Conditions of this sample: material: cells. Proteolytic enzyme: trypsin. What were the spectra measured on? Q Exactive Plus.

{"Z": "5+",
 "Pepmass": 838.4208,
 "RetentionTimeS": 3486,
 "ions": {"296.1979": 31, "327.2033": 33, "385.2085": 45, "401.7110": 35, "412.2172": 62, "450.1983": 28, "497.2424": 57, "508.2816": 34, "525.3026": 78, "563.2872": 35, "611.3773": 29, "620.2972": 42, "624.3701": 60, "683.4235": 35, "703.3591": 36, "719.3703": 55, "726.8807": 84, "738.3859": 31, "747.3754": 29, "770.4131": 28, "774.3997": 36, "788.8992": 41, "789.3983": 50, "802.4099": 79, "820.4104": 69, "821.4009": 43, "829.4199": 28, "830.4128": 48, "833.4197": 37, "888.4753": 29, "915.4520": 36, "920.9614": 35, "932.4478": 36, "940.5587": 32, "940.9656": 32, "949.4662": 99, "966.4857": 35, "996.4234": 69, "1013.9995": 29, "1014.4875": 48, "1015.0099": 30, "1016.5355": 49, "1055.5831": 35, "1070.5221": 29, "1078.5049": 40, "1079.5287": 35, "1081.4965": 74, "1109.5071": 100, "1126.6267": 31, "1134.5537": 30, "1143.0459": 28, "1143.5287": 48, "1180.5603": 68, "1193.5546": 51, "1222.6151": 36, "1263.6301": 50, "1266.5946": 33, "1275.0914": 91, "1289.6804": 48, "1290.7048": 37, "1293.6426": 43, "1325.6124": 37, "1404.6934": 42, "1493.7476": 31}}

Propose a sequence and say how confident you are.
YSAQLGVTPVPSLNLVYTEEEGYTTADYADEKGLHTKK (high)

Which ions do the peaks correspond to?
internal NLV = 327.2033; internal PSLN = 412.2172; b4 = 450.1983; internal PSLNL = 525.3026; b5 = 563.2872; b6 = 620.2972; internal PSLNLV = 624.3701; y6 = 683.4235; b7 = 719.3703; y13^2 = 738.3859; y14^2 = 788.8992; y14^2 13C = 789.3983; b8-18 = 802.4099; b8 = 820.4104; y15-18^2 = 830.4128; y16^2 = 920.9614; y8 = 940.5587; y17-17^2 = 940.9656; y17^2 = 949.4662; y18^2 = 1013.9995; b10 = 1016.5355; y9 = 1055.5831; y19^2 = 1078.5049; y10 = 1126.6267; y20^2 = 1143.0459; y21^2 = 1193.5546; y22-17^2 = 1266.5946; y22^2 = 1275.0914; y11 = 1289.6804; y12 = 1404.6934